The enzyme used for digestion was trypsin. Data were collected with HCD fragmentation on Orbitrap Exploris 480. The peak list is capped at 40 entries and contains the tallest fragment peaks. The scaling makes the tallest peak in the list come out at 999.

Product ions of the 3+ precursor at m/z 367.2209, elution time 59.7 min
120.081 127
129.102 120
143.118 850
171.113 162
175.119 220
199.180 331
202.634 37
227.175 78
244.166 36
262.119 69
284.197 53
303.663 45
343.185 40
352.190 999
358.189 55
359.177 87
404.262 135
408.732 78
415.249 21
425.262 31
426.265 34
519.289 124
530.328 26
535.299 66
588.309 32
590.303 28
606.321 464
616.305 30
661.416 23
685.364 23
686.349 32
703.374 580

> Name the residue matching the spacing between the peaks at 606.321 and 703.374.
That is a gap of 97.053, so it matches proline (P) (residue mass 97.053).

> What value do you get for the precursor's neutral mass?
Take the m/z, subtract 1.00728, multiply what remains by 3, and you get 1098.641 Da.

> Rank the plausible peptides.
- GLLLPSDTKR | 0.99

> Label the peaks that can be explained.
175.119 y(1), 404.262 y(3), 202.634 y(3)²⁺, 519.289 y(4), 606.321 y(5), 303.663 y(5)²⁺, 703.374 y(6), 352.190 y(6)²⁺, 408.732 y(7)²⁺, 171.113 b(2), 284.197 b(3), 588.309 y(5)-H2O, 685.364 y(6)-H2O, 686.349 y(6)-NH3, 343.185 y(6)-H2O²⁺, 143.118 a(2), 199.180 int. LL-CO, 227.175 int. LL

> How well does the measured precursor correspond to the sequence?
Error +1.1 ppm vs. calculated m/z 367.2205.

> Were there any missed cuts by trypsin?
n = 1; after K9.